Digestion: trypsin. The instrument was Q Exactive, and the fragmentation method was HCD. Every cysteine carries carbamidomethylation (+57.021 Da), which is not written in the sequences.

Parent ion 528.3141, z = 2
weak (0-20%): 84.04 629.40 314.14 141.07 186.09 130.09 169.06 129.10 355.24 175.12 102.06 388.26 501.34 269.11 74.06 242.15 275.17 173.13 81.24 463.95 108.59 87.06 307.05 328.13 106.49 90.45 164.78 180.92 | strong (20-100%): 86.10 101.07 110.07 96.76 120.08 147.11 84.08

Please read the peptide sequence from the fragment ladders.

Precursor record: m/z 528.3141 | charge 2+ | neutral mass 1054.614 Da.

y ions, from the C-terminus, starting at water plus a proton (19.018):
y1 147.11: +128.09 = K
y2 275.17: +128.06 = Q
y3 388.26: +113.09 = L/I
y4 501.34: +113.08 = L/I
y5 629.40: +128.06 = Q
Remainder from the last y ion to MH+: 426.22 = residues left unassigned

b-ion ladder, read starting at the N-terminus, from a single proton (1.007):
b2 186.09: +185.08 = a gap (could be A + N, or G + Q, in either order)
b3 314.14: +128.05 = Q

Across the two ladders, b 314.14 to the complement of y 629.40: 113.09 = L/I

These steps get as far as [185.08]QLQLLQK, leaving the gaps open. Read L as L or I.

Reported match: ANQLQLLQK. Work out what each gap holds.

185.08 Da is AN, whose residues add up to 185.080.
The whole peptide comes to 1054.613 Da, against 1054.614 measured.

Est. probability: 99%
Peak labels:
m/z 84.04: Imm-Q-NH3
m/z 84.08: Imm-K-NH3
m/z 86.10: Imm-L/I
m/z 87.06: Imm-N
m/z 101.07: Imm-Q
m/z 129.10: y1-H2O
m/z 130.09: y1-NH3
m/z 147.11: y1
m/z 169.06: b2-NH3
m/z 186.09: b2
m/z 275.17: y2
m/z 314.14: b3
m/z 355.24: internal LQL
m/z 388.26: y3
m/z 501.34: y4
m/z 629.40: y5